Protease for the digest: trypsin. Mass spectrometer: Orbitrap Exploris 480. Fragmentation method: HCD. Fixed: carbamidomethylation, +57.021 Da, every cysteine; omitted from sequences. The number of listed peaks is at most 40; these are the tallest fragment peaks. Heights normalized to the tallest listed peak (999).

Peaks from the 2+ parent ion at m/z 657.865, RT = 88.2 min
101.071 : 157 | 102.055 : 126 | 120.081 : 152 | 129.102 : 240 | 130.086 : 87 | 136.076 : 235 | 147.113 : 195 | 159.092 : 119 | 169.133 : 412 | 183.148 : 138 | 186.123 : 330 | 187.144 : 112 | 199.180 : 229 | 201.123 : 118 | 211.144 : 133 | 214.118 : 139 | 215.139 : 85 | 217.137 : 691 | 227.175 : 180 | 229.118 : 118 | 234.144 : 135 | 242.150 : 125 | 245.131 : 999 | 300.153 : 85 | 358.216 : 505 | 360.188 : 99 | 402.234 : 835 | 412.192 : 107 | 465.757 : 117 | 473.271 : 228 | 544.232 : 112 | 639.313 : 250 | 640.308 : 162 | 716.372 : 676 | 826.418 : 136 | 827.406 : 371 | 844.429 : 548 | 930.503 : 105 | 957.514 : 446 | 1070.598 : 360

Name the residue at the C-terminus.
K, lysine.

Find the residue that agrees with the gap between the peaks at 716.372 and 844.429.
A residue mass of 128.059, that of glutamine (Q), matches the observed gap of 128.057.

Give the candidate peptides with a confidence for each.
LMLLQGWAPASK
Reliability: 0.99

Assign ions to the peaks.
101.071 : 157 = immonium Q | 102.055 : 126 = ? | 120.081 : 152 = ? | 129.102 : 240 = y1-H2O | 130.086 : 87 = y1-NH3 | 136.076 : 235 = ? | 147.113 : 195 = y1 | 159.092 : 119 = immonium W | 169.133 : 412 = ? | 183.148 : 138 = ? | 186.123 : 330 = ? | 187.144 : 112 = ? | 199.180 : 229 = internal-LL-CO | 201.123 : 118 = ? | 211.144 : 133 = ? | 214.118 : 139 = ? | 215.139 : 85 = ? | 217.137 : 691 = a2 | 227.175 : 180 = internal-LL | 229.118 : 118 = ? | 234.144 : 135 = y2 | 242.150 : 125 = internal-LQ | 245.131 : 999 = b2 | 300.153 : 85 = ? | 358.216 : 505 = b3 | 360.188 : 99 = ? | 402.234 : 835 = y4 | 412.192 : 107 = ? | 465.757 : 117 = ? | 473.271 : 228 = y5 | 544.232 : 112 = ? | 639.313 : 250 = ? | 640.308 : 162 = ? | 716.372 : 676 = y7 | 826.418 : 136 = y8-H2O | 827.406 : 371 = y8-NH3 | 844.429 : 548 = y8 | 930.503 : 105 = ? | 957.514 : 446 = y9 | 1070.598 : 360 = y10

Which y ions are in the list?
y1, y2, y4, y5, y7, y8, y9 and y10.